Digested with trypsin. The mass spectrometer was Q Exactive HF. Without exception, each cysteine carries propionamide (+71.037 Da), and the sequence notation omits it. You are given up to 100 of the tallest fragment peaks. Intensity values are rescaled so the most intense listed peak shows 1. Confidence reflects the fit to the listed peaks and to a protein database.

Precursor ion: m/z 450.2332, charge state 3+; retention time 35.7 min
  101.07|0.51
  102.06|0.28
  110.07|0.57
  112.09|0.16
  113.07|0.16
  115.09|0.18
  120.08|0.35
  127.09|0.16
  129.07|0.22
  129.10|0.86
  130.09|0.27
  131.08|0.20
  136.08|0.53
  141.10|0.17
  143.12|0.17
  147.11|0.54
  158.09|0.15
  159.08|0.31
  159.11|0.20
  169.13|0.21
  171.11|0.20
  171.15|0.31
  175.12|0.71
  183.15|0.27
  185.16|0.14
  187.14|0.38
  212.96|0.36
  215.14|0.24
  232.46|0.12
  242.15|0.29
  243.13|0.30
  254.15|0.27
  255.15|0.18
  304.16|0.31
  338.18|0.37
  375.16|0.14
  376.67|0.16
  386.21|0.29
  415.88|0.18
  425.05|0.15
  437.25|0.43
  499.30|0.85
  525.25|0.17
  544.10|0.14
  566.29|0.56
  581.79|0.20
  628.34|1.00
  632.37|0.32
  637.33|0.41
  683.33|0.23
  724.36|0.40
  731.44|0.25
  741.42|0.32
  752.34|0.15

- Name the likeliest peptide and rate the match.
  LQGPQTSAEVYR
How sure: almost certain

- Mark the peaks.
  - 101.07: imm. Q
- 102.06: imm. E
- 112.09: imm. R-17
- 136.08: imm. Y
- 158.09: y1-17
- 175.12: y1
- 242.15: b2
- 338.18: y2
- 437.25: y3
- 566.29: y4
- 637.33: y5
- 724.36: y6
Apparently also in the isolation window: GTIEINPR/2 at m/z 450.25, with b2 159.08, y3 386.21, y4 499.30, y5 628.34, y6 741.42